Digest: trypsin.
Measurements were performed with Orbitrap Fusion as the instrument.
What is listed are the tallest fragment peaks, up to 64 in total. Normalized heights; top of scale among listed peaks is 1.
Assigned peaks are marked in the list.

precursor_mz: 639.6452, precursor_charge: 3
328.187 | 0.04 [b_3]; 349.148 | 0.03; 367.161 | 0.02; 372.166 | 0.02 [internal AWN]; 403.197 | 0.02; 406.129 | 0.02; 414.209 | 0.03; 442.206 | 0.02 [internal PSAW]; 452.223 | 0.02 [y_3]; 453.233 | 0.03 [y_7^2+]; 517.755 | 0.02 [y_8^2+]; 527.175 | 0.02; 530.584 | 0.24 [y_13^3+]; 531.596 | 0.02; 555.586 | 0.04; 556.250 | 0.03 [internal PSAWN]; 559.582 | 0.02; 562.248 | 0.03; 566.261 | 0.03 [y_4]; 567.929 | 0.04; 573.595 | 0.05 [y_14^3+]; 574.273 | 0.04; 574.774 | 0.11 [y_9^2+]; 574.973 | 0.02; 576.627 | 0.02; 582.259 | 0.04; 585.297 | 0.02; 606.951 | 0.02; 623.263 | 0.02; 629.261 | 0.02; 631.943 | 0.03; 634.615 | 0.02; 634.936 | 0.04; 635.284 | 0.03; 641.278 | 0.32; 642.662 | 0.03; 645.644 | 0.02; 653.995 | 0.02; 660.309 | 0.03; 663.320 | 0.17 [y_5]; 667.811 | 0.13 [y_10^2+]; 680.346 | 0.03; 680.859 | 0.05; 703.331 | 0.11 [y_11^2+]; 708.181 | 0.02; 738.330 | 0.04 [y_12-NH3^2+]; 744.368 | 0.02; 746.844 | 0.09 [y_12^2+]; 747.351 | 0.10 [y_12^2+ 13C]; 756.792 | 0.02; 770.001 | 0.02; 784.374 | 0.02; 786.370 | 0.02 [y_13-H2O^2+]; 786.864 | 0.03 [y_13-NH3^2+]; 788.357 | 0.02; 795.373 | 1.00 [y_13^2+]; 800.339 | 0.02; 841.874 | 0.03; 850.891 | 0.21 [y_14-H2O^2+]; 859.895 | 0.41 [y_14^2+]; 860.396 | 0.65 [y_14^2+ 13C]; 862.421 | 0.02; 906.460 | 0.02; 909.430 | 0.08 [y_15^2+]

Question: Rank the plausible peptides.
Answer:
* VVEPSAWNENKPNNYR (99%)